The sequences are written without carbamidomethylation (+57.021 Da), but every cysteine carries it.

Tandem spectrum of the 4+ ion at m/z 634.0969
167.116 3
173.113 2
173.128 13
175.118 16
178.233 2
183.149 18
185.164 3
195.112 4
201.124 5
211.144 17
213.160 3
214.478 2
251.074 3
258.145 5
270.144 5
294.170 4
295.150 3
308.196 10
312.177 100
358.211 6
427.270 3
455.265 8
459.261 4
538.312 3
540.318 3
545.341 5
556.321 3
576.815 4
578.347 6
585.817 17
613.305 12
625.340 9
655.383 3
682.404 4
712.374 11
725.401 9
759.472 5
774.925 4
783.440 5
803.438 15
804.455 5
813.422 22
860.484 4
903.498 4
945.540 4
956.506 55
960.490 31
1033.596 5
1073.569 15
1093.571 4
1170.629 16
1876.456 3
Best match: LSSLGGVNSLGVSSLEHITHSLLGR
Match probability: 0.90
Could also be: none found
PTMs: none; Calculated monoisotopic mass: 2532.3660 Da; Mass error: -3.0 ppm; Matched intensity: 17%; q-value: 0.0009; Taxon: Homo sapiens; Residues the ladder does not order: L1-S2, S3-N8, S9-L10, S13-E16, H17-I18, S21-L22, L23-G24
Interpreted peaks: 175.118 = y1, 803.438 = y15(2+), 173.128 = a2, 725.401 = y13(2+), 545.341 = y5, 270.144 = b3-18, 1033.596 = y9, 201.124 = b2, 783.440 = y7, 682.404 = y6, 774.925 = y14(2+), 903.498 = y17(2+), 173.113 = y3(2+)

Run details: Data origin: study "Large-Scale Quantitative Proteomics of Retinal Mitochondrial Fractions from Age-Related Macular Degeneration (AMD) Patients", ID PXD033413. Sample: Homo sapiens. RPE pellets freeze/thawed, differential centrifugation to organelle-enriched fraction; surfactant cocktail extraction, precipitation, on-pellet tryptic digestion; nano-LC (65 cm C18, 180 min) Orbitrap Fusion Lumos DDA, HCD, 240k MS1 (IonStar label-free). Recorded for this sample: material: retinal pigment epithelium, organelle-enriched fraction; clinical group: early AMD (Minnesota Grading System stage 2). The peptides come from proteins digested with trypsin. Data acquired on Orbitrap Fusion Lumos.